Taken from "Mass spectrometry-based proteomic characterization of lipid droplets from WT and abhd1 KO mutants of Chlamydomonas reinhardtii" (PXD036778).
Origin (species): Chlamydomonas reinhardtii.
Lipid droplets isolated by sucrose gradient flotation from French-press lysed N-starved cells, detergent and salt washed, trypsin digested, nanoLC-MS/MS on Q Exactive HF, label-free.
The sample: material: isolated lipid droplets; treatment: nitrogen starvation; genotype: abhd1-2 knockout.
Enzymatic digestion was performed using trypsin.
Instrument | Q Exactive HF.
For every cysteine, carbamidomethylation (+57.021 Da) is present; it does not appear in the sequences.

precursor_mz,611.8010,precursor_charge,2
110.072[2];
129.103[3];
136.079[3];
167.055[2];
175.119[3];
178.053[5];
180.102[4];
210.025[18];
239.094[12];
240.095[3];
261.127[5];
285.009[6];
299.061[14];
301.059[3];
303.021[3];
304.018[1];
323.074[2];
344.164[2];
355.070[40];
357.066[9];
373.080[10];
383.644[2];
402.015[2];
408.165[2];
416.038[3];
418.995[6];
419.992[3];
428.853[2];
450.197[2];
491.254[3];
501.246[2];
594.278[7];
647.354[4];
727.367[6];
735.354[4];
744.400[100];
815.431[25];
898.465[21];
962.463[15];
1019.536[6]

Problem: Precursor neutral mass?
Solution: Result 1221.587 Da; calc: (m/z − 1.00728) × 2.

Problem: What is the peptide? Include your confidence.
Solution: LM(ox)M(ox)APGVSASAR 0.99

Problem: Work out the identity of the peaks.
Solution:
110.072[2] ?;
129.103[3] ?;
136.079[3] ?;
167.055[2] ?;
175.119[3] y1;
178.053[5] ?;
180.102[4] ?;
210.025[18] ?;
239.094[12] ?;
240.095[3] ?;
261.127[5] b2;
285.009[6] ?;
299.061[14] ?;
301.059[3] ?;
303.021[3] ?;
304.018[1] ?;
323.074[2] ?;
344.164[2] b3-CH4SO;
355.070[40] ?;
357.066[9] ?;
373.080[10] ?;
383.644[2] ?;
402.015[2] ?;
408.165[2] b3;
416.038[3] ?;
418.995[6] ?;
419.992[3] ?;
428.853[2] ?;
450.197[2] ?;
491.254[3] y5;
501.246[2] ?;
594.278[7] ?;
647.354[4] y7;
727.367[6] y8-NH3;
735.354[4] ?;
744.400[100] y8;
815.431[25] y9;
898.465[21] ?;
962.463[15] y10;
1019.536[6] ?

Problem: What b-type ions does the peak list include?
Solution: b2 and b3.

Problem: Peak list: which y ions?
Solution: y1, y5, y7, y8, y9 and y10.